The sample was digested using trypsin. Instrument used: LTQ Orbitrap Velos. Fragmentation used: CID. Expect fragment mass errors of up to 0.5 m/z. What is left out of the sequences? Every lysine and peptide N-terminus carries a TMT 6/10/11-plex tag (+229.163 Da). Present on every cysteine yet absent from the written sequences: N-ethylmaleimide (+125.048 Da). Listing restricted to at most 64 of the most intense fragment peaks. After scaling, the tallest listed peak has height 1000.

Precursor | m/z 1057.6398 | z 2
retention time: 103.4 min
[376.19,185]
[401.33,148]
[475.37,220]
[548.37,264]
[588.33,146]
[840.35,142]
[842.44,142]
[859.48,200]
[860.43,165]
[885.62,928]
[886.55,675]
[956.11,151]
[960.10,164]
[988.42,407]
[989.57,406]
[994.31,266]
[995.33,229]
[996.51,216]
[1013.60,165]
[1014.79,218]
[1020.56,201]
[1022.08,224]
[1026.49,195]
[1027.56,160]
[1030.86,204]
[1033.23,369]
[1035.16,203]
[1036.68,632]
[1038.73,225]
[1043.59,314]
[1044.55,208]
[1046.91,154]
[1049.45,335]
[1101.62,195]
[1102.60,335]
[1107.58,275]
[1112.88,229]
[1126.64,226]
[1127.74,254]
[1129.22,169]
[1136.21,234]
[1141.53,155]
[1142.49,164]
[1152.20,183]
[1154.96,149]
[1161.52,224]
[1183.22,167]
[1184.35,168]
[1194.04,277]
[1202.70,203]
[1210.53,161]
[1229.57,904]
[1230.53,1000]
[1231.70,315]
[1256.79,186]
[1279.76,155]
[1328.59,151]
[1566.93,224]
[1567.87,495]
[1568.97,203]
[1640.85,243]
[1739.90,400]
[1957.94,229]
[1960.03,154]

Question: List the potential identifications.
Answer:
1) GNFPTLELQPSLIVK, probability 0.99

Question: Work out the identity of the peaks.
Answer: [(376.19, "y1"), (475.37, "y2"), (588.33, "y3"), (842.44, "b6-NH3"), (859.48, "b6"), (885.62, "y6"), (886.55, "y6 isotope"), (988.42, "b7"), (1013.60, "y7"), (1049.45, "parent-NH3 2+"), (1101.62, "b8"), (1126.64, "y8"), (1229.57, "b9"), (1566.93, "y12")]

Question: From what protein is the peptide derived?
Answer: Terminal nucleotidyltransferase 5A (Tent5a, D3Z5S8), residues 93 to 107.

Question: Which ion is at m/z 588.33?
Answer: The signal at m/z 588.33 corresponds to y3, namely the last 3 residues (IVK), charge 1+.

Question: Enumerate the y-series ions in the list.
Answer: y1, y2, y3, y6, y7, y8 and y12.

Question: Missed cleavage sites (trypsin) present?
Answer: Zero.